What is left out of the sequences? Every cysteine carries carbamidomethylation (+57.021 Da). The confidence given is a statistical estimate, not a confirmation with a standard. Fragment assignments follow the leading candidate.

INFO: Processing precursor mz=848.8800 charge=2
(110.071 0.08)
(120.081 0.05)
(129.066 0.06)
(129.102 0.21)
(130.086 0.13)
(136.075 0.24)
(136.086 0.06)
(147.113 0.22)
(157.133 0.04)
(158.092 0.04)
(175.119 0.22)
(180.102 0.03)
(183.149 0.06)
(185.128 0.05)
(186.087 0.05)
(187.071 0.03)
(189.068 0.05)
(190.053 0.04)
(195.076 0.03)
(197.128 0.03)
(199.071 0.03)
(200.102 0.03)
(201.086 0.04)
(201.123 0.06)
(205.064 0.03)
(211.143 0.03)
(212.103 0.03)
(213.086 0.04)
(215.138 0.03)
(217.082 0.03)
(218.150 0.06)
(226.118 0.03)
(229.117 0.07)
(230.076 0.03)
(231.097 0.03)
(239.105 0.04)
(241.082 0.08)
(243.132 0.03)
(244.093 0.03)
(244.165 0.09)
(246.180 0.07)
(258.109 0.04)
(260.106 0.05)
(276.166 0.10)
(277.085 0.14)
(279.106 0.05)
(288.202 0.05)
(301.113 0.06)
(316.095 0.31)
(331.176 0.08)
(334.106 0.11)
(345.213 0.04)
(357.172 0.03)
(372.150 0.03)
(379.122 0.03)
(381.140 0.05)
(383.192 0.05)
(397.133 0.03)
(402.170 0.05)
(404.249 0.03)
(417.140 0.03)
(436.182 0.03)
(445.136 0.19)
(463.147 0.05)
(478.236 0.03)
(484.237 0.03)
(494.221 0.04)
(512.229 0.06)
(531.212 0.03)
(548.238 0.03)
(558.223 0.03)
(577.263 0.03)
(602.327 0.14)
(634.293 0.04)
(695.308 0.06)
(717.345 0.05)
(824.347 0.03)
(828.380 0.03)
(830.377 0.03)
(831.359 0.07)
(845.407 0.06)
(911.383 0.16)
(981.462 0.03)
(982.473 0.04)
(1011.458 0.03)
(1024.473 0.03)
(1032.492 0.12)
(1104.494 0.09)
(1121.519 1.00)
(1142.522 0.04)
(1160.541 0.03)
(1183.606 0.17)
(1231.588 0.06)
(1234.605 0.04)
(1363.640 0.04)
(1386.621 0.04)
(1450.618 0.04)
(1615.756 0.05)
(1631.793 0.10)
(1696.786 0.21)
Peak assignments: 136.08 -> immonium Y, 158.09 -> y1-NH3, 175.12 -> y1, 187.07 -> b2, 316.10 -> b3-H2O, 334.11 -> b3, 445.14 -> b4-H2O, 463.15 -> b4, 558.22 -> b5-H2O, 695.31 -> y5, 824.35 -> y6, 911.38 -> y7, 1024.47 -> y8, 1104.49 -> y9-NH3, 1121.52 -> y9, 1234.61 -> y10, 1363.64 -> y11
Putative peptide: EGM[+15.9949]ELPISENNYER (0.99)
Elemental formula: C70H109N19O28S
Calculated mass: 1695.7410 Da
Mass error: +2.6 ppm
Share of listed intensity explained: 37%
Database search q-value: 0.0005
Residues the ladder does not order: E1-G2, N10-E13

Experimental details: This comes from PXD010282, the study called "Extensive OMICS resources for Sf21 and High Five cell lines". The study covers Spodoptera frugiperda and Trichoplusia ni. enzyme=trypsin. Multiply charged fragments may be listed at their singly charged m/z, since the data were charge-deconvoluted.